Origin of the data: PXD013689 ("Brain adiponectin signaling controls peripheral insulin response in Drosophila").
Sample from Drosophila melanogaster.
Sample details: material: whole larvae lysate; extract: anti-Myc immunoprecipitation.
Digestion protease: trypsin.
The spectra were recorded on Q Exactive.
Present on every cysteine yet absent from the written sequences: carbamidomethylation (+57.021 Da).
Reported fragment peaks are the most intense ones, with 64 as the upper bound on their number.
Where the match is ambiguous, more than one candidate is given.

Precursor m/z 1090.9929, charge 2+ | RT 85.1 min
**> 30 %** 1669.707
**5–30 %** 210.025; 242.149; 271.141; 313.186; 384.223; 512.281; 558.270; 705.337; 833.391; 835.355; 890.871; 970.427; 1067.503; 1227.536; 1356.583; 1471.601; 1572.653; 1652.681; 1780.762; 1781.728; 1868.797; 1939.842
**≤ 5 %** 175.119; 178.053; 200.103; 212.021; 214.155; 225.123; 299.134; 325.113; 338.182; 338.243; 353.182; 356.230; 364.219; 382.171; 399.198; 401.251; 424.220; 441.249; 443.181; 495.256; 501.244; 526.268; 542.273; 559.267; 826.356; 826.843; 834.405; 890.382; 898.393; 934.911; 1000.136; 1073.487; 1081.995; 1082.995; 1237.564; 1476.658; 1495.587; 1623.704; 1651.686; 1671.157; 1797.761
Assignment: LQAAQPTDECPHQFGYYR 0.99
Molecular formula: C96H137N27O30S | Mass error: -1.5 ppm | Intensity explained: 82% | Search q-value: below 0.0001 | Order taken from the database: L1-Q2, P11-H12
Explained peaks: y13 at 1669.707 | b2 at 242.149 | y8 at 1067.503 | b3 at 313.186 | y13²⁺ at 835.355 | b4 at 384.223 | y10 at 1356.583 | y5 at 705.337 | y9 at 1227.536 | internal QAA at 271.141 | y4 at 558.270 | y11 at 1471.601 | y14-NH3²⁺ at 890.871 | y16²⁺ at 970.427 | b5 at 512.281 | y6 at 833.391 | y13-NH3 at 1652.681 | y12 at 1572.653 | y16 at 1939.842 | y15 at 1868.797 | y14 at 1797.761 | y13-H2O at 1651.686 | y1 at 175.119 | y14-H2O²⁺ at 890.382 | p-H2O²⁺ at 1081.995 | internal QAAQ at 399.198 | internal QA at 200.103 | b2-NH3 at 225.123 | b5-NH3 at 495.256 | b14 at 1623.704 | b13 at 1476.658 | y15²⁺ at 934.911 | y2 at 338.182 | y13-H2O²⁺ at 826.356 | a4 at 356.230 | y3 at 501.244 | y13-NH3²⁺ at 826.843 | a2 at 214.155